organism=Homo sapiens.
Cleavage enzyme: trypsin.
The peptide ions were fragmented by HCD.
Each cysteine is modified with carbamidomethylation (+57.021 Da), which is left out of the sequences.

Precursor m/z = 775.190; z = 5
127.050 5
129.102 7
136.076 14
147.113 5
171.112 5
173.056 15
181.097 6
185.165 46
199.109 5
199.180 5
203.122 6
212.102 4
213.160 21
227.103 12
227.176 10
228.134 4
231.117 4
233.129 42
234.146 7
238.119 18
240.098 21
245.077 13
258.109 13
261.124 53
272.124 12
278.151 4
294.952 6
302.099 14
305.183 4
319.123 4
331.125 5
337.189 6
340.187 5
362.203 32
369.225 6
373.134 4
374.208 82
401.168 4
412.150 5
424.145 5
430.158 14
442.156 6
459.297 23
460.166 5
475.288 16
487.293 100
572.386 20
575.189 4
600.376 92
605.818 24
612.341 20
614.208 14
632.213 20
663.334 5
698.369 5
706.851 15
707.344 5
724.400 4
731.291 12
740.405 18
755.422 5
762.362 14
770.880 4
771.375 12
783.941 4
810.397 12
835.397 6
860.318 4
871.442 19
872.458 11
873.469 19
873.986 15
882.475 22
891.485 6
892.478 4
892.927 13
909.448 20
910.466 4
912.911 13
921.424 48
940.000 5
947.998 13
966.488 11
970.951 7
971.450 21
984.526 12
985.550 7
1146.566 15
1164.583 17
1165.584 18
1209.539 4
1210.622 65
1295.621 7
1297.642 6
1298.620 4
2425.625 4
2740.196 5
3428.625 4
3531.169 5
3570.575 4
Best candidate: PYLLISTQIRMEVGPTMVGDEQSDPELMQHLGASK picked at isotope +1 (0.90)
Modified residues: none | Elemental formula: C167H272N44O55S3 | Calculated mass: 3869.9002 Da | Explained intensity: 68% | Protein match: GTP cyclohydrolase 1 feedback regulatory protein (GCHFR, P30047) | Position in protein: 2-36 | Taxon: Homo sapiens | Neutral mass: 3870.914 Da (M+1 peak)
Fragment ions:
487.293 b4
600.376 b5
374.208 b3
1210.622 y11
261.124 b2
921.424 y17(2+)
233.129 a2
362.203 y4
605.818 y11(2+)
459.297 a4
240.098 int(EQ-H2O)
971.450 y18(2+) M+1
612.341 y6
572.386 a5
871.442 y8
740.405 y7
475.288 y5
706.851 y13(2+)
173.056 int(GD)
302.099 int(GDE)
430.158 int(GDEQ)
136.076 immonium Y
762.362 y14-NH3(2+)
912.911 y17-NH3(2+)
245.077 int(DE)
258.109 int(EQ)
227.103 int(PE)
771.375 prec-H2O(5+)
272.124 int(VGD)
984.526 y9
227.176 int(LL)
129.102 y1-H2O
234.146 y2
970.951 y18(2+)
835.397 y15(2+)
891.485 b16-H2O(2+)
203.122 int(MV-CO)
181.097 int(PT-H2O)
147.113 y1
331.125 int(QSD)
199.180 int(LL-CO)
171.112 int(LG)
340.187 int(PEL)
663.334 y12(2+)
199.109 int(PT)
460.166 int(DEQS)
373.134 int(DEQ)
231.117 int(MV)
305.183 y3
401.168 int(VGDE)
770.880 y14(2+)